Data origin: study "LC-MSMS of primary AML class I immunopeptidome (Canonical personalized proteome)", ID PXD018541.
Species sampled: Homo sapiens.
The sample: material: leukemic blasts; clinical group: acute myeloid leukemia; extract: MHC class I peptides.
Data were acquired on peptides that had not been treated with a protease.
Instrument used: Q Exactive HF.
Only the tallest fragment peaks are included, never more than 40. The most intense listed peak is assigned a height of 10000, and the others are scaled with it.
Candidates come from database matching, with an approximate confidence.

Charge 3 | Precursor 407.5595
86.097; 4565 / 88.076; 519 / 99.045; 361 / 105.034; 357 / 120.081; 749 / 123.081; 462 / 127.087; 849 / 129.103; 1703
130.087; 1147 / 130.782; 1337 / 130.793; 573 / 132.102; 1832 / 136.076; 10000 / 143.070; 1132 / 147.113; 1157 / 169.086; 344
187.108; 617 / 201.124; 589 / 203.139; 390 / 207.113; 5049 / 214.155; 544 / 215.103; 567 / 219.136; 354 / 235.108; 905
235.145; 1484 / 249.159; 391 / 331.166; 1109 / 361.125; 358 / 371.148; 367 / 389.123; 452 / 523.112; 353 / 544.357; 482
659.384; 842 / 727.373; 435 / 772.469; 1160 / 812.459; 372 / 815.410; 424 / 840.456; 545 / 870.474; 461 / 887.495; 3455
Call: AYVDLDRQLK (99%)
Modified residues: none
Chemical formula: C54H89N15O17
Backbone bonds with an ion: 6 of 9
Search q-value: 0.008
Protein match: Protein Hook homolog 3 (HOOK3, Q86VS8)
Protein's organism: Homo sapiens
Observed mass: 1219.657 Da
Order not shown by the fragments: A1-Y2, R7-L9
Ions assigned: Imm-Y at 136.076, a2 at 207.113, Imm-L/I at 86.097, y7 at 887.495, y1-H2O at 129.103, y6 at 772.469, y1 at 147.113, y1-NH3 at 130.087, b2 at 235.108, y5 at 659.384, internal VD-CO at 187.108, internal VD at 215.103, y4 at 544.357, y7-NH3 at 870.474, b7-H2O at 815.410